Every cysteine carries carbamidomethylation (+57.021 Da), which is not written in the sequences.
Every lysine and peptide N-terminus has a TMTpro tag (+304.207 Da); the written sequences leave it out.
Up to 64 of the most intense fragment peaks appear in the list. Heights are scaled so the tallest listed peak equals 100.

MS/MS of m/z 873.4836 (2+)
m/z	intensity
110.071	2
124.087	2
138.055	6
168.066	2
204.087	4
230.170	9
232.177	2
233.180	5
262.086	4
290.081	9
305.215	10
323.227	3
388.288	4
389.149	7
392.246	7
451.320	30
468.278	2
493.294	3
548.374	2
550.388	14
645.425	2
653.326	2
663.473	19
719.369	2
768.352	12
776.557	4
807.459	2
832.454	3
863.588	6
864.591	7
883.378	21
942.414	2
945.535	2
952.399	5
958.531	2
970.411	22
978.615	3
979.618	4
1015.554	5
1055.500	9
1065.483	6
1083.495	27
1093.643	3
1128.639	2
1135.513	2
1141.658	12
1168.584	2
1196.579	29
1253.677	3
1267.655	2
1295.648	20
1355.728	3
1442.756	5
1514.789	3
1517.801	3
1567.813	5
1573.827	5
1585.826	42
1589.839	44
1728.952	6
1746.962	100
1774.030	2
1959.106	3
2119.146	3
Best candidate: STCDDSILVK
Confidence: 98%
Modified residues: only the fixed ones; Monoisotopic mass: 1744.9526 Da; Mass error: +0.0 ppm; Share of listed intensity explained: 45%; Observed mass: 1744.953 Da; Order taken from the database: none
What each peak is: int(TC) 262.09, intact tag 305.22, b1 392.25, y1 451.32, b2 493.29, y2 550.39, b3 653.33, y3 663.47, b4 768.35, y4 776.56, y5 863.59, b5 883.38, a6 942.41, b6-18 952.40, b6 970.41, y6 978.62, y6+i 979.62, a7 1055.50, b7-18 1065.48, b7 1083.50, y7 1093.64, a8 1168.58, b8 1196.58, y8 1253.68, a9 1267.66, b9 1295.65

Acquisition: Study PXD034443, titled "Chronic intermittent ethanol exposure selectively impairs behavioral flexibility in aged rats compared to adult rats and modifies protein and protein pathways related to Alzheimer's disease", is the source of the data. Species sampled: Rattus norvegicus. The sample: material: hippocampus; time: young adult (8 weeks old at start); tmt mix: ethanol gavage and water gavage rats; fraction: 22. The proteins had been digested by trypsin. Acquired on Q Exactive HF.